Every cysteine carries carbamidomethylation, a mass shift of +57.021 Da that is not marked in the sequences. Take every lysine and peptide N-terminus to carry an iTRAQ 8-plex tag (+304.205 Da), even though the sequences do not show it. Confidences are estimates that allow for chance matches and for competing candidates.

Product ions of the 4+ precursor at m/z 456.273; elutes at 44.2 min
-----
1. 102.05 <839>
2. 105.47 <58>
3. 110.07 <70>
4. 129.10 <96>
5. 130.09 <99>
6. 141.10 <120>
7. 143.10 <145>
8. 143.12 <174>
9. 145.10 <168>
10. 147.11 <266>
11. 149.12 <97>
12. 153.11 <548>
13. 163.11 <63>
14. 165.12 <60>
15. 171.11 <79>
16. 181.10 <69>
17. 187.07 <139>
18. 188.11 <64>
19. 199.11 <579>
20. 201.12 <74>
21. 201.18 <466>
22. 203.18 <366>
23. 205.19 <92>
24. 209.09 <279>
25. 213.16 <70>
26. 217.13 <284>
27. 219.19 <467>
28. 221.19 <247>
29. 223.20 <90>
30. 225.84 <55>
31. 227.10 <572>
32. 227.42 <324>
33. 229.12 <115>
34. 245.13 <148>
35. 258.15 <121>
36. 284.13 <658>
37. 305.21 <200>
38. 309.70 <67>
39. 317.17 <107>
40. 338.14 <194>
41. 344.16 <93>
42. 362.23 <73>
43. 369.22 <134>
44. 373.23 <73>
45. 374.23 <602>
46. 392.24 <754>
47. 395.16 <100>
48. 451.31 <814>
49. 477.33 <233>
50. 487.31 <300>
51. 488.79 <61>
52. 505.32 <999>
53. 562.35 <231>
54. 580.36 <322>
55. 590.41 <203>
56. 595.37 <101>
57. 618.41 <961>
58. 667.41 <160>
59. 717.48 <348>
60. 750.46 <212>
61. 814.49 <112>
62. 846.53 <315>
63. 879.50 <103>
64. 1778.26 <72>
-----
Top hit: SLLVEPEGLEK, probability 99%
Modifications: only the fixed ones; Elemental formula: C68[13C]14H140N18[15N]2O25; Monoisotopic mass: 1821.0709 Da; Protein match: Alpha-2-macroglobulin (LOC102175560, A0A452EU19); Observed mass: 1821.063 Da; Stretches of unproven order: G8-L9
Assignments: 102.05: immonium E | 284.13: int. PEG | 305.21: whole tag | 392.24: b1+ | 451.31: y1+ | 477.33: a2+ | 487.31: b2-H2O+ | 488.79: y6++ | 505.32: b2+ | 562.35: y2-H2O+ | 580.36: y2+ | 590.41: a3+ | 618.41: b3+ | 717.48: b4+ | 750.46: y4+ | 846.53: b5+ | 879.50: y5+

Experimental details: This sample is of Capra hircus origin. The sample: strain: Anhui white goat; material: ovary; itraq mix: prepubertal and pubertal ovaries. The digest was prepared with trypsin. MS instrument: Q Exactive HF.